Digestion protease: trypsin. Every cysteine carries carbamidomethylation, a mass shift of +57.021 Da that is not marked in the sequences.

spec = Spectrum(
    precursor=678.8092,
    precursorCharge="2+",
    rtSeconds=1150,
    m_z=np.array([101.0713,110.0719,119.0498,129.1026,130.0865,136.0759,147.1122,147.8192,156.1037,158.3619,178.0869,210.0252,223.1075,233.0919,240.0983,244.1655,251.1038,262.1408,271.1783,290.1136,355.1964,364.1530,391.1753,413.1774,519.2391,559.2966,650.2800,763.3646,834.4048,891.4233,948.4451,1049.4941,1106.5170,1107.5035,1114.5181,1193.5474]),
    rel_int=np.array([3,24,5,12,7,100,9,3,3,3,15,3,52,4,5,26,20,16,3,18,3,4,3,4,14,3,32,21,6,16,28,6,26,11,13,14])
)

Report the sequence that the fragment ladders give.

The precursor is at m/z 678.8092, its charge is 2+, and its neutral mass is 1355.604 Da.

y ions: C-terminus first, starting mass water plus a proton (19.018):
y1 147.1122: +128.0944 = K
y2 262.1408: +115.0286 = D
y3 391.1753: +129.0345 = E
y4 519.2391: +128.0638 = Q
y5 650.2800: +131.0409 = M
y6 763.3646: +113.0846 = L/I
y7 834.4048: +71.0402 = A
y8 891.4233: +57.0185 = G
y9 948.4451: +57.0218 = G
y10 1049.4941: +101.0490 = T
y11 1106.5170: +57.0229 = G
y12 1193.5474: +87.0304 = S
Final y -> MH+: 163.06 = Y

Match: YSGTGGAIMQEDK, calculated mass 1355.603 Da. The ladders do not distinguish L from I.

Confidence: 99%
What each peak is: {"immonium Q": 101.0713, "y(1)-H2O": 129.1026, "y(1)-NH3": 130.0865, "immonium Y": 136.0759, "y(1)": 147.1122, "a(2)": 223.1075, "b(2)-H2O": 233.0919, "b(2)": 251.1038, "y(2)": 262.1408, "b(3)-H2O": 290.1136, "y(3)": 391.1753, "y(4)": 519.2391, "y(5)": 650.2800, "y(6)": 763.3646, "y(7)": 834.4048, "y(8)": 891.4233, "y(9)": 948.4451, "y(10)": 1049.4941, "y(11)": 1106.5170, "y(12)": 1193.5474}